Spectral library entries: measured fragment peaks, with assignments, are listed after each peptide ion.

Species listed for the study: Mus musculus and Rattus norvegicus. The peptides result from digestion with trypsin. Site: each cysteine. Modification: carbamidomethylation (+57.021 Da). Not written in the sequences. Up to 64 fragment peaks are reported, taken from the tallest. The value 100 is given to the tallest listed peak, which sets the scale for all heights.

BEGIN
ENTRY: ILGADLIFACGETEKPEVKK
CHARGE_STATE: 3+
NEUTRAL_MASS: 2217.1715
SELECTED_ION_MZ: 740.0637
[101.071,9];
[102.055,11] <imm. E>;
[110.071,13];
[120.081,25] <imm. F>;
[129.102,32] <y1-H2O+>;
[130.087,9] <y1-NH3+>;
[136.075,14];
[138.055,6];
[143.117,5] <internal LG-CO>;
[147.113,14] <y1+>;
[159.090,8];
[171.113,7] <internal LG>;
[175.119,17];
[178.053,6];
[182.081,6];
[183.111,5];
[197.129,7];
[199.105,6];
[199.180,100] <a2+>;
[200.140,7];
[201.122,8] <internal DL-CO>;
[212.578,6];
[227.175,36] <b2+>;
[228.134,6];
[229.118,12] <internal DL>;
[233.163,6];
[244.093,17] <internal GAD>;
[262.151,6];
[275.208,10] <y2+>;
[284.162,5];
[284.196,16] <b3+>;
[329.181,15];
[342.201,5] <internal DLI>;
[357.175,34] <internal LGAD>;
[358.173,5] <internal LGAD isotope>;
[374.275,5] <y3+>;
[424.254,7];
[442.264,6] <a5+>;
[470.259,20] <b5+>;
[551.240,5];
[555.350,7];
[600.371,27] <y5+>;
[652.822,8] <y11++>;
[659.455,9];
[670.117,10];
[688.356,19];
[728.465,9] <y6+>;
[761.878,33] <y13++>;
[818.417,14] <y14++>;
[850.023,10];
[874.960,11] <y15++>;
[932.473,12] <y16++>;
[934.570,6];
[958.552,7] <y8+>;
[962.581,20];
[967.995,7] <y17++>;
[996.508,53] <y18++>;
[1019.109,6];
[1053.050,14] <y19++>;
[1053.538,11] <y19++ isotope>;
[1144.613,16] <y10+>;
[1304.646,20] <y11+>;
[1375.697,23] <y12+>;
[1522.750,23] <y13+>
END
Estimated probability: 99%

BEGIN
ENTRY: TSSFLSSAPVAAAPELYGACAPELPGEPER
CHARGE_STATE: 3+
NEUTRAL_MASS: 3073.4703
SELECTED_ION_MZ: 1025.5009
[120.081,4] <imm. F>;
[126.055,4];
[133.042,4] <imm. C(cam)>;
[136.075,10] <imm. Y>;
[138.055,6];
[159.091,4];
[169.133,4] <internal PV-CO>;
[175.119,8] <y1+>;
[197.128,4] <internal PV>;
[199.107,7] <internal PE-CO>;
[204.085,7];
[227.102,35] <internal PE>;
[258.108,4] <b3-H2O+>;
[268.164,7] <internal APV>;
[284.125,4] <internal PGE>;
[298.139,7] <internal APE>;
[339.202,9] <internal APVA>;
[340.186,27] <internal PEL>;
[342.669,4] <y6++>;
[382.245,3];
[401.214,35] <y3+>;
[405.172,4] <b4-H2O+>;
[410.239,10] <internal PVAAA>;
[411.222,4] <internal APEL>;
[417.213,3];
[475.257,3];
[503.248,6] <y9-H2O++>;
[512.256,12] <y9++>;
[518.262,4] <b5-H2O+>;
[536.268,5] <b5+>;
[545.230,5];
[560.279,6];
[587.277,7] <y5+>;
[623.299,4] <b6+>;
[631.308,7] <internal PELYGA>;
[636.333,4];
[667.301,4] <y6-NH3+>;
[676.331,5];
[684.329,95] <y6+>;
[700.326,4];
[727.336,3];
[745.349,11];
[749.415,5];
[763.357,15] <b8-H2O+>;
[773.380,4];
[781.371,9] <b8+>;
[791.333,4];
[797.411,20] <y7+>;
[862.371,9];
[912.474,4];
[926.458,4] <y8+>;
[933.401,4];
[942.949,5] <y17++>;
[1023.507,100] <y9+>;
[1094.543,25] <y10+>;
[1101.555,4] <b12-H2O+>;
[1119.564,5] <b12+>;
[1172.586,6] <b13-H2O+>;
[1190.608,8] <b13+>;
[1254.578,28] <y11+>;
[1325.609,8] <y12+>;
[1382.633,29] <y13+>;
[1545.701,10] <y14+>;
[1884.885,5] <y17+>
END
Estimated probability: 99%

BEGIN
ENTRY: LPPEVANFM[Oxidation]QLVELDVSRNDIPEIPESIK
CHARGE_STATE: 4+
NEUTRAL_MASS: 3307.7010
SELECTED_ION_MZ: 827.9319
[101.071,10] <imm. Q>;
[120.081,41] <imm. F>;
[129.102,11] <y1-H2O+>;
[147.112,13] <y1+>;
[183.148,31] <a2+>;
[185.164,8];
[199.107,12] <internal PE-CO>;
[211.144,28] <b2+>;
[227.102,44] <internal PE>;
[229.117,9] <internal EV>;
[260.197,7] <y2+>;
[276.100,8] <internal M[Oxidation]Q>;
[296.125,10] <internal PES-H2O>;
[314.134,11] <internal PES>;
[340.186,12] <internal IPE>;
[347.226,17] <y3+>;
[409.206,10];
[423.224,11] <internal PPEV>;
[434.729,7];
[456.754,53] <y8++>;
[508.250,15];
[516.760,9];
[536.307,19] <b5+>;
[552.297,9];
[572.274,19];
[573.323,100] <y5+>;
[607.343,12] <b6+>;
[628.816,10];
[629.324,17];
[686.409,21] <y6+>;
[687.297,8];
[721.387,25] <b7+>;
[798.926,12] <y14++>;
[800.388,15];
[815.450,9] <y7+>;
[856.443,12] <y15++>;
[856.943,14] <y15++ isotope>;
[862.404,21];
[868.451,23] <b8+>;
[869.441,14] <b8+ isotope>;
[870.415,14];
[912.501,97] <y8+>;
[912.983,21] <y16++>;
[929.424,20];
[941.446,9];
[977.506,45] <y17++>;
[1015.488,17] <b9+>;
[1025.577,10] <y9+>;
[1027.042,48] <y18++>;
[1028.495,25];
[1030.478,7];
[1042.510,10];
[1083.575,9] <y19++>;
[1084.084,13] <y19++ isotope>;
[1086.026,11];
[1139.587,7];
[1141.577,14];
[1142.572,29] <b20++>;
[1143.547,49] <b10+>;
[1148.106,10];
[1256.632,13] <b11+>;
[1269.618,7];
[1381.695,9];
[1480.747,10] <y13-NH3+>
END
Estimated probability: 90%
Also possible: PLPEVANFM[Oxidation]QLVELDVSRNDIPEIPESIK (5%)